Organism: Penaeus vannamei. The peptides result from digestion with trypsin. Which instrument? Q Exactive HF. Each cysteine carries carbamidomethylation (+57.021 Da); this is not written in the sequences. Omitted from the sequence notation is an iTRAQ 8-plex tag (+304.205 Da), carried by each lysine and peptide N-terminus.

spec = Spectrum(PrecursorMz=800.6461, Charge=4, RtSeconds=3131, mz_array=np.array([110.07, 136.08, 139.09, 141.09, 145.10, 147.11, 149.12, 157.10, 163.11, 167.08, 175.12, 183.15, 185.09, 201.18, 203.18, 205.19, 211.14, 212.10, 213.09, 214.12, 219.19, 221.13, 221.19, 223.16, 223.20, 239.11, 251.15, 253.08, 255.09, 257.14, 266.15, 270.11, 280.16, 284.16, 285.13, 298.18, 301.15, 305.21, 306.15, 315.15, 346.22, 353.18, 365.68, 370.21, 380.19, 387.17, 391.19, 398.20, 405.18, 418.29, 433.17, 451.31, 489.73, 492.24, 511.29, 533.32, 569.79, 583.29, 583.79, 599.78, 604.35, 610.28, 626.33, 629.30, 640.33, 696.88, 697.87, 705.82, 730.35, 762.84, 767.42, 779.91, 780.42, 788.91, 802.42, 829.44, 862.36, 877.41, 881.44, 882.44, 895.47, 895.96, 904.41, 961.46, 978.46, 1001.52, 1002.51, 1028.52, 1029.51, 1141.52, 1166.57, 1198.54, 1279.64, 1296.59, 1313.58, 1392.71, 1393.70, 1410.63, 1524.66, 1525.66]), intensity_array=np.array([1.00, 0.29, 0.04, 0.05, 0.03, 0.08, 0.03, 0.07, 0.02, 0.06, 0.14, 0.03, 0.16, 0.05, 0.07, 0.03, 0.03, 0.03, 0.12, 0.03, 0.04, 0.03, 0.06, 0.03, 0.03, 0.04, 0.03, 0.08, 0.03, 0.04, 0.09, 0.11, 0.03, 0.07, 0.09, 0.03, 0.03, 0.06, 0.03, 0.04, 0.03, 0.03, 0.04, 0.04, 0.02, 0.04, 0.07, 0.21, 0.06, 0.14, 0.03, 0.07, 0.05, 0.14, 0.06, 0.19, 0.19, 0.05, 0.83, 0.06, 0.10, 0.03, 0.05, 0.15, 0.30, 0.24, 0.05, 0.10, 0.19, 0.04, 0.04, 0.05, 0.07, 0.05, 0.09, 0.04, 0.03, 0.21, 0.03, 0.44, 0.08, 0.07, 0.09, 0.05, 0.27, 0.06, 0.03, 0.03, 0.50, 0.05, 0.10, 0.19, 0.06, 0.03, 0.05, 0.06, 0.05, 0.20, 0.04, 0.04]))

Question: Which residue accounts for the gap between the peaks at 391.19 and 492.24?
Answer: It works out to 101.05, which fits threonine (T) (residue mass 101.05).

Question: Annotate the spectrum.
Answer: 175.12 (y1 +R), 391.19 (y3 +SE), 492.24 (y4 +T), 629.30 (y5 +H), 315.15 (y5(2+)), 730.35 (y6 +T), 365.68 (y6(2+)), 877.41 (y7 +F), 978.46 (y8 +T), 489.73 (y8(2+)), 1141.52 (y9 +Y), 1198.54 (y10 +G), 599.78 (y10(2+)), 1313.58 (y11 +D), 1410.63 (y12 +P), 705.82 (y12(2+)), 1524.66 (y13 +N), 762.84 (y13(2+)), 904.41 (y16(2+) +PSV), 418.29 (b1 +L), 533.32 (b2 +D), 604.35 (b3 +A), 767.42 (b4 +Y), 882.44 (b5 +D), 1029.51 (b6 +F), 1166.57 (b7 +H), 583.79 (b7(2+)), 1279.64 (b8 +I), 640.33 (b8(2+)), 696.88 (b9(2+) +L), 788.91 (b11(2+) +PS), 895.47 (b13(2+) +VN), 1001.52 (b15(2+) +PD), 306.15 (y5-H2O(2+)), 779.91 (b11-H2O(2+)), 829.44 (b12-H2O(2+)), 157.10 (int. PS-CO), 167.08 (int. PS-H2O), 183.15 (int. LP-CO), 185.09 (int. PS), 211.14 (int. LP), 212.10 (int. NP), 213.09 (int. PD), 214.12 (int. VN), 223.16 (int. HI-CO), 239.11 (int. TH), 251.15 (int. HI), 257.14 (int. FH-CO), 266.15 (int. PSV-H2O), 270.11 (int. PDG), 280.16 (int. LPS-H2O), 284.16 (int. PSV), 285.13 (int. FH), 298.18 (int. LPS), 301.15 (int. SVN), 398.20 (int. PSVN), 433.17 (int. PDGY), 610.28 (int. PSVNPD), 110.07 (Imm-H), 136.08 (Imm-Y), 780.42 (b11-H2O(2+) M+1), 1525.66 (y13 M+1)

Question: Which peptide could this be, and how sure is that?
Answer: LDAYDFHILPSVNPDGYTFTHTSER
Certainty: 99%